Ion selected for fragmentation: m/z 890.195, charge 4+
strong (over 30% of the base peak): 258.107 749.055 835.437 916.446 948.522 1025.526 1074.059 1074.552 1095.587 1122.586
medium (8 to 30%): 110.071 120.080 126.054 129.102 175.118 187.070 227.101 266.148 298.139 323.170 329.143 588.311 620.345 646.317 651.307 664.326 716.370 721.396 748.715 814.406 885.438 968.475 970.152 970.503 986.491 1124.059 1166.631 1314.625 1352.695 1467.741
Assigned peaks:
mz,ion
175.118,y1
620.345,y5
721.396,y6
835.437,y7
948.522,y8
1095.587,y9
1166.631,y10
1352.695,y11
1467.741,y12
1025.526,y19^2+
1074.059,y20^2+
716.370,y20^3+
1122.586,y21^2+
748.715,y21^3+
187.070,b2
258.107,b3
329.143,b4
651.307,b8
916.446,b11
1314.625,b15
968.475,y18-17^2+
227.101,int(PE)
266.148,int(PAP)
298.139,int(APE)
323.170,int(APGP)
120.080,imm F
749.055,y21^3+ M+1
1074.552,y20^2+ M+1
Best match: GEAAPGPAPPAPEATPPPASAAGKDWAFINTNIFAR (prob. 90%)
Modifications: none
Chemical formula: C162H241N43O48
Calculated monoisotopic mass: 3556.7739 Da
Share of listed intensity explained: 80%
Backbone bonds with an ion: 17 of 35
From protein: Ribosome biogenesis protein SLX9 homolog (SLX9, Q9NSI2)
Position in protein: 20-55
Measured neutral mass: 3556.751 Da
Order taken from the database: G1-E2, P5-A8, P9-A11, P12-T15, P18-K24, N32-A35

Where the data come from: The sample originates from Homo sapiens. Recorded for this sample: strain: A549; material: cell lysate immunoprecipitate; extract: anti-FLAG immunoprecipitation. The digesting enzyme was trypsin. Precursors were fragmented using HCD; instrument: Orbitrap Exploris 480.